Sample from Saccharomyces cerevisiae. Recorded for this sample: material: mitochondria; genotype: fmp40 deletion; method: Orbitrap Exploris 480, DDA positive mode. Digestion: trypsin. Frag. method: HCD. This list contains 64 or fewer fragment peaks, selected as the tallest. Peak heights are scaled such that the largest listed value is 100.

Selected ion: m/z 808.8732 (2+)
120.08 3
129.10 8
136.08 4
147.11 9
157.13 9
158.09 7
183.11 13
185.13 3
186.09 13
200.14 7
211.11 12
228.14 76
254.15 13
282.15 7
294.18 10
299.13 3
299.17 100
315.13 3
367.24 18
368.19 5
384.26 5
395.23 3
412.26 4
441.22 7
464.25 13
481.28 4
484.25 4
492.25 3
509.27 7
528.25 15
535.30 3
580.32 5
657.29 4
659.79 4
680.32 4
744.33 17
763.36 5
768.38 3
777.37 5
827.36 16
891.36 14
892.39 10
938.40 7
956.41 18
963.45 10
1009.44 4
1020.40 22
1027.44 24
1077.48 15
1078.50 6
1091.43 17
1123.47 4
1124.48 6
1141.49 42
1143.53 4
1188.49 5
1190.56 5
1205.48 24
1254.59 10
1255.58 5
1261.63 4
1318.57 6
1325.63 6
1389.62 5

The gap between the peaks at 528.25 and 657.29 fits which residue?
The interval measures 129.04 and matches glutamate (E), residue mass 129.04.

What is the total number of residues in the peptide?
Residue count: 14.

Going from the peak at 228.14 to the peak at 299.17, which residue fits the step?
Here the gap is 71.03, a match for alanine (A) with its residue mass of 71.04.

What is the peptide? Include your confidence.
LNALNAEM(ox)SESM(ox)FK
Reliability: 99%

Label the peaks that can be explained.
120.08 F immonium | 129.10 y1-H2O | 147.11 y1 | 157.13 internal AL-CO | 158.09 internal NA-CO | 185.13 internal AL | 186.09 internal NA | 200.14 a2 | 211.11 b2-NH3 | 228.14 b2 | 282.15 b3-NH3 | 294.18 y2 | 299.17 b3 | 315.13 internal NAE | 384.26 a4 | 395.23 b4-NH3 | 412.26 b4 | 441.22 y3 | 464.25 y4-CH4SO | 509.27 b5-NH3 | 528.25 y4 | 580.32 b6-NH3 | 657.29 y5 | 659.79 y11^2 | 744.33 y6 | 827.36 y7-CH4SO | 891.36 y7 | 956.41 y8-CH4SO | 1020.40 y8 | 1027.44 y9-CH4SO | 1091.43 y9 | 1141.49 y10-CH4SO | 1205.48 y10 | 1318.57 y11 | 1389.62 y12